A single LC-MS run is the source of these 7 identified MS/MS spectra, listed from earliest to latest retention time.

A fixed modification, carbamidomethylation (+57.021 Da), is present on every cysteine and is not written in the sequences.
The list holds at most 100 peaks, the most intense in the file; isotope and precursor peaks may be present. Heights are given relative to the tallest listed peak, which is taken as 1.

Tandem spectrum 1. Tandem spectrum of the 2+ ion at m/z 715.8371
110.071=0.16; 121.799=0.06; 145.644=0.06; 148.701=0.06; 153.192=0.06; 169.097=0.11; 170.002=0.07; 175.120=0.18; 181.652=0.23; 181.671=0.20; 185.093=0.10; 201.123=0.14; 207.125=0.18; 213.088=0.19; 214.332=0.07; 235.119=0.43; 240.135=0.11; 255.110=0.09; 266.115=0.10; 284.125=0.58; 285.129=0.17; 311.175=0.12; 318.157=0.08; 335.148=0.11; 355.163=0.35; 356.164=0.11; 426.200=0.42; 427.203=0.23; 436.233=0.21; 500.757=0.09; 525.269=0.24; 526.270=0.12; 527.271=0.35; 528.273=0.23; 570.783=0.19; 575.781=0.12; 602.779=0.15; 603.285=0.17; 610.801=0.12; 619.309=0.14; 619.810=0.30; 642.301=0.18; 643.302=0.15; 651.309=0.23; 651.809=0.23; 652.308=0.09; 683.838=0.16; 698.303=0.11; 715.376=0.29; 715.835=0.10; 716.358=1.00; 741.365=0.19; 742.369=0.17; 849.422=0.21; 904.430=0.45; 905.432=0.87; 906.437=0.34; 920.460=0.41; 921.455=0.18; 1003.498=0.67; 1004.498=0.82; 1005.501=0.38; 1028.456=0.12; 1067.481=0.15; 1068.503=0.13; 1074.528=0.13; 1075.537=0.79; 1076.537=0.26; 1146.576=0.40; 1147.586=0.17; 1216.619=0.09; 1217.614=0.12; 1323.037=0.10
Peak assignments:
- y1 +R, 175.12
- y3 +FN, 436.23
- y7, 849.42
- y8 +A, 920.46
- y9 +M(ox), 1067.48
- y10(2+) +H, 602.78
- y11(2+) +P, 651.31
- y9-64, 1003.50
- y10-64(2+), 570.78
- y11-64(2+), 619.31
- y11-18(2+), 642.30
- immonium H, 110.07
- y10(2+) iso1, 603.29
- y11-64(2+) iso1, 619.81
- y11(2+) iso1, 651.81
- y11(2+) iso2, 652.31
- y9-64 iso1, 1004.50
- y9-64 iso2, 1005.50
Suggested sequence: GAPHM(ox)AANLDFNR with an M+1 precursor
P(correct): 0.90
Next best: none
Mods: oxidation on M5
Matched intensity: 29%

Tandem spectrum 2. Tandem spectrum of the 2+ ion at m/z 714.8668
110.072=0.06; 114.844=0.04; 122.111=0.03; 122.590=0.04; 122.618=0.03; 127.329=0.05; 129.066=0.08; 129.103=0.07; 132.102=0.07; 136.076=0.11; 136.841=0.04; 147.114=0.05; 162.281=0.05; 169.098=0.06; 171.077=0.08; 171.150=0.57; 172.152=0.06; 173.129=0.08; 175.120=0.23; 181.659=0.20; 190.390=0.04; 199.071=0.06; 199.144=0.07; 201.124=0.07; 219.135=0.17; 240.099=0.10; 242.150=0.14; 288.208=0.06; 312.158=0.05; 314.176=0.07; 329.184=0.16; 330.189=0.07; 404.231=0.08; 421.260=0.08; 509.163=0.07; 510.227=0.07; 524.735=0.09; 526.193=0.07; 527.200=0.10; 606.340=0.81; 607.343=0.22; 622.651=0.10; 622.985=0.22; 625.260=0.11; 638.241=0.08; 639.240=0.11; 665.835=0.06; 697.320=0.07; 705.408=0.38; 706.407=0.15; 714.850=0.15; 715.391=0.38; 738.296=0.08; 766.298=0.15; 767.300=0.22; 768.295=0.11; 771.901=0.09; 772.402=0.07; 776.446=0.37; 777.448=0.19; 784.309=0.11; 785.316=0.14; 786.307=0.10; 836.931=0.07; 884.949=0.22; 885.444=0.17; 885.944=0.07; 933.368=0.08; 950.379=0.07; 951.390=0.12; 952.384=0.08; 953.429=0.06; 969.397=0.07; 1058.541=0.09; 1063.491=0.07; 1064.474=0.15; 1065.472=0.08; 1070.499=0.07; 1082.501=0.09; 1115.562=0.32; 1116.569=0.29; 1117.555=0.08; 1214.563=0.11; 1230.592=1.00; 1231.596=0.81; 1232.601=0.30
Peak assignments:
- y1 +R, 175.12
- y3 +FV, 421.26
- y6 +GGA, 606.34
- y7 +V, 705.41
- y8 +A, 776.45
- y11 +D(-h2o)GQ, 1058.54
- y12 +G, 1115.56
- y13 +D, 1230.59
- b2 +VV, 199.14
- b3 +D, 314.18
- y3-17, 404.23
- a2, 171.15
- internal GA, 129.07
- a2 iso1, 172.15
- y6 iso1, 607.34
- y7 iso1, 706.41
- y8 iso1, 777.45
- y12 iso1, 1116.57
- y13 iso1, 1231.60
- y13 iso2, 1232.60
Suggested sequence: VVDGD(-h2o)GQAVGGAFVR
P(correct): 0.85
Next best: none
Mods: dehydration on D5
Matched intensity: 49%

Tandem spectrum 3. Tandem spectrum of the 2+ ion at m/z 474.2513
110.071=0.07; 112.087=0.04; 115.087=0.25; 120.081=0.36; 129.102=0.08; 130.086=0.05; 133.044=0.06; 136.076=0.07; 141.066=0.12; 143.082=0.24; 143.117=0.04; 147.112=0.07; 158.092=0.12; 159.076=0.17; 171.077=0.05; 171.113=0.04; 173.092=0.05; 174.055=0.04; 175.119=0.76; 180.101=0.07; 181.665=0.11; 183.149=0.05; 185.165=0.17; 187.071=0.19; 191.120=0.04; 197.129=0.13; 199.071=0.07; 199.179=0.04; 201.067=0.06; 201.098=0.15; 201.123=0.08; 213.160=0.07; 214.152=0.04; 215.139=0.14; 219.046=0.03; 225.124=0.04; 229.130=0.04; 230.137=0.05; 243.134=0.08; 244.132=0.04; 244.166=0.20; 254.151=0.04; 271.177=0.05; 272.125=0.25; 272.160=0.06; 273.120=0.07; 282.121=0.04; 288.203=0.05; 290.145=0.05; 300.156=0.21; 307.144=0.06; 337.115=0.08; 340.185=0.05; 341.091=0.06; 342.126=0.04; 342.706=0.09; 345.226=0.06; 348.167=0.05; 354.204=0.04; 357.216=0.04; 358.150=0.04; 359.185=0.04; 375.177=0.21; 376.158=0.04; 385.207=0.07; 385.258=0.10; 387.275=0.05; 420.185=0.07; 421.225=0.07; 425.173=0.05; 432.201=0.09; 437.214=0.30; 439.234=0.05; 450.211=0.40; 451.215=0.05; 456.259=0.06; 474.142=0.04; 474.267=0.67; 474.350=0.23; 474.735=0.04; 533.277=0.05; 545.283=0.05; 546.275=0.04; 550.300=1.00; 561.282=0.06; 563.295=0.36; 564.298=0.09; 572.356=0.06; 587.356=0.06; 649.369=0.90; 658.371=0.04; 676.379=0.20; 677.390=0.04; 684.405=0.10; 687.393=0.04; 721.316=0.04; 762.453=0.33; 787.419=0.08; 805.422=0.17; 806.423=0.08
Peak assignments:
- y1 +R, 175.12
- y3 +GW(diox), 450.21
- y4 +L, 563.30
- y5 +L, 676.38
- y6 +E, 805.42
- b2 +AA, 143.08
- b3 +E, 272.13
- b4 +L, 385.21
- y1-17, 158.09
- y2-18, 375.18
- y2-17, 376.16
- y3-18, 432.20
- y4-18, 545.28
- y6-18, 787.42
- a2, 115.09
- a3, 244.13
- a4, 357.22
- immonium R-17, 112.09
- y3 iso1, 451.22
- y4 iso1, 564.30
- y6 iso1, 806.42
Suggested sequence: AAELLGW(diox)R
P(correct): 0.90
Next best: none
Mods: dioxidation on W7
Matched intensity: 29%

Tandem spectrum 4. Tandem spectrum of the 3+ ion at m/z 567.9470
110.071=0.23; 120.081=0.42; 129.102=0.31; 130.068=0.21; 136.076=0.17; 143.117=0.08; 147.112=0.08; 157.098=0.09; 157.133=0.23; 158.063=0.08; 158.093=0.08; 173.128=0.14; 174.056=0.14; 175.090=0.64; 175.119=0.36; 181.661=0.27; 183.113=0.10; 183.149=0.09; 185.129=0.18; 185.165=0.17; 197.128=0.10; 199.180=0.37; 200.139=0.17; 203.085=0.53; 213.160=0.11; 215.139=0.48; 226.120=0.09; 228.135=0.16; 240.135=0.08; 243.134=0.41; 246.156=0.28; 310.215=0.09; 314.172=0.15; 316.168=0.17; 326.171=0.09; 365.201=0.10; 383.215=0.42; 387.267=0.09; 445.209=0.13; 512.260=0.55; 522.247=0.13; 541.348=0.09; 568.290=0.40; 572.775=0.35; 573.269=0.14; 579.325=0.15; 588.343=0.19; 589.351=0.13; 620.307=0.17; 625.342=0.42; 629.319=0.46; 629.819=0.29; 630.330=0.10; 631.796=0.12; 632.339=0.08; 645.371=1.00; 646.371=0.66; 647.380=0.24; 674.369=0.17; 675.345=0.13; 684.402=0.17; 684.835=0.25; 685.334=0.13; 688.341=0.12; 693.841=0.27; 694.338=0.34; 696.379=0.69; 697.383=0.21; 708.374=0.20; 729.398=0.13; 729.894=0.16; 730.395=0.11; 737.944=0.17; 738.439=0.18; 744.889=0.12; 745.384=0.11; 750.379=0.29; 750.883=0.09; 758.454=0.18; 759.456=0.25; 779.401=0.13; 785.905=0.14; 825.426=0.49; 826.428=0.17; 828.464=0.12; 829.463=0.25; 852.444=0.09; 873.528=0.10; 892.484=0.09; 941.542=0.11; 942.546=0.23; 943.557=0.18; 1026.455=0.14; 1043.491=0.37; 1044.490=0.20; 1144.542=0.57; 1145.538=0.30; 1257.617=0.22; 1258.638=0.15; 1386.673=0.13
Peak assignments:
- y1 +R, 175.12
- y2 +A, 246.16
- y3 +H, 383.22
- y4 +E, 512.26
- y5 +L, 625.34
- y6 +A, 696.38
- y7 +E, 825.43
- y8 +W(diox), 1043.49
- y8(2+), 522.25
- y9 +T, 1144.54
- y9(2+), 572.78
- y10 +L, 1257.62
- y10(2+), 629.32
- y11 +E, 1386.67
- y11(2+), 693.84
- y12(2+) +L, 750.38
- y13(2+) +A, 785.91
- b2 +MA, 203.09
- b3 +L, 316.17
- b4 +E, 445.21
- y1-17, 158.09
- y8-17, 1026.46
- y10-18(2+), 620.31
- y11-18(2+), 684.84
- a2, 175.09
- internal AL-28, 157.13
- internal AL, 185.13
- internal LT-18, 197.13
- internal LT, 215.14
- internal LE, 243.13
- internal ALE, 314.17
- immonium H, 110.07
- y10(2+) iso1, 629.82
- y11-18(2+) iso1, 685.33
- y11(2+) iso1, 694.34
- y6 iso1, 697.38
- y12(2+) iso1, 750.88
- y7 iso1, 826.43
- y8 iso1, 1044.49
- y9 iso1, 1145.54
Suggested sequence: MALELTW(diox)EALEHAR
P(correct): 0.90
Next best: none
Mods: dioxidation on W7
Matched intensity: 53%

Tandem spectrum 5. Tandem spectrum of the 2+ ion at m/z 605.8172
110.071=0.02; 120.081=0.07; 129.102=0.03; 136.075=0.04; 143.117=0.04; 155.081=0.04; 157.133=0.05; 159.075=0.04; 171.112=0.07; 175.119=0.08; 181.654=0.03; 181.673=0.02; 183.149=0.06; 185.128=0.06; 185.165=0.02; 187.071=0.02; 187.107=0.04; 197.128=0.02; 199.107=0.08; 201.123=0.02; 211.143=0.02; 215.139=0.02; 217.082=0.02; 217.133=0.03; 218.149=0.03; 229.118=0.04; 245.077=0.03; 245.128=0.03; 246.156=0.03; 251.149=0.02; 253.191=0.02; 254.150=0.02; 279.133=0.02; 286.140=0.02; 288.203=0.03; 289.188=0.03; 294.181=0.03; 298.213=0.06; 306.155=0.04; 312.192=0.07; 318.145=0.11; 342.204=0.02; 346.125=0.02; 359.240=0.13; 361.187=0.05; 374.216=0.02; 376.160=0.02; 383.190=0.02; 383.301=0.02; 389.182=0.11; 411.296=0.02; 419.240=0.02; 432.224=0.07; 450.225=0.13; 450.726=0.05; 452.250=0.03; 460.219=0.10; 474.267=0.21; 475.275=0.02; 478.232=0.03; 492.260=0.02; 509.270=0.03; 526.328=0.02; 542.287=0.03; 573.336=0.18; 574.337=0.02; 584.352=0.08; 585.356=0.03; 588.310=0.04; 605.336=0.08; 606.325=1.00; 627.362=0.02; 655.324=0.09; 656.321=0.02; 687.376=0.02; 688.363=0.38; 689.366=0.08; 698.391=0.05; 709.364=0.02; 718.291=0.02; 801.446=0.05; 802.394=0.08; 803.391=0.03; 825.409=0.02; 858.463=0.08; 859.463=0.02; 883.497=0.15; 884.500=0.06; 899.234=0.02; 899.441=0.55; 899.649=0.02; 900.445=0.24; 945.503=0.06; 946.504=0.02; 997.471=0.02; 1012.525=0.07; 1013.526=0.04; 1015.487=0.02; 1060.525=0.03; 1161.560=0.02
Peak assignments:
- y1 +R, 175.12
- y3 +VW(diox), 492.26
- y4 +Y, 655.32
- y5 +F, 802.39
- y6 +P, 899.44
- y6(2+), 450.23
- y7 +L, 1012.53
- b2 +TP, 199.11
- b3 +L, 312.19
- y2-17, 376.16
- b3-18, 294.18
- a2, 171.11
- immonium F, 120.08
- immonium Y, 136.08
- y6(2+) iso1, 450.73
- y5 iso1, 803.39
- y6 iso1, 900.45
- y7 iso1, 1013.53
Suggested sequence: TPLPFYVW(diox)R
P(correct): 0.90
Next best: none
Mods: dioxidation on W8
Matched intensity: 28%

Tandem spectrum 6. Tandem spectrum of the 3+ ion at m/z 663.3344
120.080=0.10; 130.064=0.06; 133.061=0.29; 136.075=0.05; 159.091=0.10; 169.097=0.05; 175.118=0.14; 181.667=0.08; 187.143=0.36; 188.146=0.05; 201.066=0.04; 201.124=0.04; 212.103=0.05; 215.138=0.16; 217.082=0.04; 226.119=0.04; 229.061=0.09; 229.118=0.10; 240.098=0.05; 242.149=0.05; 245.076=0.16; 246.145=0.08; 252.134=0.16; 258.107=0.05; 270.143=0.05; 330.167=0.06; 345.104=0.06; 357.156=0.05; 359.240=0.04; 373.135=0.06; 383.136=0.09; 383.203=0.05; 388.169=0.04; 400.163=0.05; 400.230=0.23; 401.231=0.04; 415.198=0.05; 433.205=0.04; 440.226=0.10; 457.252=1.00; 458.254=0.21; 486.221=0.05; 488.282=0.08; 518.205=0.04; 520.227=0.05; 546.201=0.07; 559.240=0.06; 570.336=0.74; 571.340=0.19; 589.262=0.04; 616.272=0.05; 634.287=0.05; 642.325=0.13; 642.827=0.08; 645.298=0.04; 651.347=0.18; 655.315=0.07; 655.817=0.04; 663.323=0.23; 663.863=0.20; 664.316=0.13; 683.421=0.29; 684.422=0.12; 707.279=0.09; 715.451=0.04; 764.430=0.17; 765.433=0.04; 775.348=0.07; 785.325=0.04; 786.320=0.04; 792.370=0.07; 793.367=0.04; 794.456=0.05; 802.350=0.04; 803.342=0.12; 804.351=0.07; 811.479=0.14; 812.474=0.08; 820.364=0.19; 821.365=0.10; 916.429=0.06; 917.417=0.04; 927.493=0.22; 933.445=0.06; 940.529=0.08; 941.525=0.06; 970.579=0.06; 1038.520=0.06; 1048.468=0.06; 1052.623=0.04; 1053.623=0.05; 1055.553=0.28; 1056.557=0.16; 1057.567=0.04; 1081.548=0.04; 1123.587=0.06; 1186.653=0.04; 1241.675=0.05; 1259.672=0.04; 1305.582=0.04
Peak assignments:
- y1 +R, 175.12
- y3 +PQ, 400.23
- y4 +G, 457.25
- y5 +L, 570.34
- y6 +L, 683.42
- y7 +Q, 811.48
- y8 +E, 940.53
- y9 +D, 1055.55
- b2 +IT, 215.14
- b3 +W(diox), 433.21
- b5 +SN, 634.29
- b6 +W, 820.36
- b7 +I, 933.45
- b8 +D, 1048.47
- b10 +EQ, 1305.58
- y3-17, 383.20
- y4-17, 440.23
- y7-17, 794.46
- y9-17, 1038.52
- b3-18, 415.20
- b5-18, 616.27
- b6-18, 802.35
- b6-17, 803.34
- b7-17, 916.43
- a2, 187.14
- a6, 792.37
- internal ID-28, 201.12
- internal DE-28, 217.08
- internal PQ, 226.12
- internal ID, 229.12
- internal EQ-18, 240.10
- internal QL, 242.15
- internal DE, 245.08
- internal EQ, 258.11
- internal DEQ, 373.14
- internal IDEQ, 486.22
- immonium W, 159.09
- a2 iso1, 188.15
- y3 iso1, 401.23
- y4 iso1, 458.25
- y5 iso1, 571.34
- y6 iso1, 684.42
- a6 iso1, 793.37
- b6-17 iso1, 804.35
- b6 iso1, 821.37
- y8 iso1, 941.53
- y9 iso1, 1056.56
- y9 iso2, 1057.57
Suggested sequence: ITW(diox)SNWIDEQLLGPQR
P(correct): 0.90
Next best: none
Mods: dioxidation on W3
Matched intensity: 61%

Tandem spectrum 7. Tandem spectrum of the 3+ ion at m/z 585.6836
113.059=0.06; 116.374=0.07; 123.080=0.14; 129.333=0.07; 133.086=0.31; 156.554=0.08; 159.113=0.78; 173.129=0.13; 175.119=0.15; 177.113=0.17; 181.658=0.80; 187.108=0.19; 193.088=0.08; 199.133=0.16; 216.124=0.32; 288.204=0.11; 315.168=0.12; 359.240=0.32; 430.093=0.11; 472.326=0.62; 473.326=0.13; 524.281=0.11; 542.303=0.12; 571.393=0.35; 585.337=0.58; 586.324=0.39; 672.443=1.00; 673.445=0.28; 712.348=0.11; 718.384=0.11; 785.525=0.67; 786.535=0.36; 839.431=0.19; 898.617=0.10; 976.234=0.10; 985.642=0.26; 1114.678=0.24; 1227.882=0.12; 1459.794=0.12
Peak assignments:
- y1 +R, 175.12
- y2 +L, 288.20
- y3 +A, 359.24
- y4 +L, 472.33
- y5 +V, 571.39
- y6 +T, 672.44
- y7 +L, 785.53
- y8 +I, 898.62
- y9 +S, 985.64
- y10 +E, 1114.68
- b2 +SV, 187.11
- b4 +GA, 315.17
- b7-18, 524.28
- b10-18, 839.43
- a2, 159.11
- y4 iso1, 473.33
- y6 iso1, 673.45
- y7 iso1, 786.54
Suggested sequence: SVGAVGAVESILTVLALR
P(correct): 0.99
Next best: none
Mods: none
Matched intensity: 59%

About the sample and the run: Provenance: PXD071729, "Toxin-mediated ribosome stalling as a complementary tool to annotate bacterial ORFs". In terms of species, the sample is from Mycobacterium tuberculosis H37Rv. Digestion: trypsin. Source instrument: Orbitrap Eclipse.